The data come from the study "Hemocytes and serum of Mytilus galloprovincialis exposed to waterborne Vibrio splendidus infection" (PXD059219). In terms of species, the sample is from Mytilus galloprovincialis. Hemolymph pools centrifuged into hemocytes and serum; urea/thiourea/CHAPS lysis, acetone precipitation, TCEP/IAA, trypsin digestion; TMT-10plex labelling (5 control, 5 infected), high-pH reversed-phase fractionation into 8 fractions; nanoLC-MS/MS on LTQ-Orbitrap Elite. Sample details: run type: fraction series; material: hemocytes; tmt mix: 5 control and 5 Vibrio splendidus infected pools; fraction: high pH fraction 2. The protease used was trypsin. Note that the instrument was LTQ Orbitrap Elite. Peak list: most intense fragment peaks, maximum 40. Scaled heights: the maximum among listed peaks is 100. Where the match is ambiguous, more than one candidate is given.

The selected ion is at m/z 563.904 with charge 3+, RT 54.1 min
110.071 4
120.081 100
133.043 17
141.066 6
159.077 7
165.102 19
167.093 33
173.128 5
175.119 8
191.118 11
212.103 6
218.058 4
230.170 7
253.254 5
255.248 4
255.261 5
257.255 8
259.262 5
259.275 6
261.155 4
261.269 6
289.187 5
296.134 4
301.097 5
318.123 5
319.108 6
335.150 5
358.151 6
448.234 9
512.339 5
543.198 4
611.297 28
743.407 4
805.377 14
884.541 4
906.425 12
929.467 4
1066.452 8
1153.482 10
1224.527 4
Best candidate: FC(cam)GTASC(cam)TH(cam)YLC(cam)R (highly likely)
Chemical formula: C69H104N22O22S3
Calculated monoisotopic mass: 1688.6858 Da
Explained intensity: 64%
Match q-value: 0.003
Observed mass: 1688.690 Da
Order not fixed by the main ion series: F1-T4
Assignments:
175.119: y1
335.150: y2
448.234: y3
611.297: y4
805.377: y5
906.425: y6
1066.452: y7
1153.482: y8
1224.527: y9
318.123: y2-NH3
141.066: int. GT-H2O
159.077: int. GT
218.058: int. C(cam)G
296.134: int. TH(cam)
301.097: int. C(cam)GT-H2O
319.108: int. C(cam)GT
358.151: int. H(cam)Y
543.198: int. SC(cam)TH(cam)
110.071: imm. H
120.081: imm. F
133.043: imm. C(cam)